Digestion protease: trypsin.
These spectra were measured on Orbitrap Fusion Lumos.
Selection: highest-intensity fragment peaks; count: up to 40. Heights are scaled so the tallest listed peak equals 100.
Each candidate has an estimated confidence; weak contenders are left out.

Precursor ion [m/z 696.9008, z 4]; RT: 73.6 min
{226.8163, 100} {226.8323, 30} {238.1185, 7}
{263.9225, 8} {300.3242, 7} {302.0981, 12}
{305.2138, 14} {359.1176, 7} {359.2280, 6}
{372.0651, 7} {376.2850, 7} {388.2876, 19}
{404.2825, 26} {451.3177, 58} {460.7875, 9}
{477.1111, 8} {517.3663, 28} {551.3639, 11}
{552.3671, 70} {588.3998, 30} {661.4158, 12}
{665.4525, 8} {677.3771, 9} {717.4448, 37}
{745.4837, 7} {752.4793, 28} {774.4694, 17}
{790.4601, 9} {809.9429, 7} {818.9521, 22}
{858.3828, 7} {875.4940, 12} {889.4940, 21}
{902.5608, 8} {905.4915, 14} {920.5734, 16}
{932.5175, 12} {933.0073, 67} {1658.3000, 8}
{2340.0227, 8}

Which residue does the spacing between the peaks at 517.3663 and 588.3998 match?
A gap of 71.0335 fits alanine (A), residue mass 71.0371.

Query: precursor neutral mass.
2783.574 Da; that is (m/z − 1.00728) times 4.

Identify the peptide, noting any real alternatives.
(tmtpro)-VLAEGN(deam)ADEK(tmtpro)LDPASLTK(tmtpro) (confidence 99%)

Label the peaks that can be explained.
internal-EGN(deam): 302.0981
intact tag: 305.2138
internal-GN(deam)AD: 359.1176
a(1): 376.2850
b(1): 404.2825
y(1): 451.3177
y(6)^2+: 460.7875
b(2): 517.3663
y(2): 552.3671
b(3): 588.3998
internal-K(tmtpro)LD: 661.4158
y(3): 665.4525
internal-DEK(tmtpro): 677.3771
b(4): 717.4448
y(4): 752.4793
b(5): 774.4694
internal-DEK(tmtpro)L: 790.4601
b(10)-H2O^2+: 809.9429
b(10)^2+: 818.9521
b(11)^2+: 875.4940
b(6): 889.4940
y(6)-H2O: 902.5608
y(6): 920.5734
b(12)^2+: 933.0073

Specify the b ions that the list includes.
b1, b2, b3, b4, b5, b6, b10, b11 and b12.

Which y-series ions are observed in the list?
y1, y2, y3, y4 and y6.

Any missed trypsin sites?
No cut occurred after K10, so the count is 1.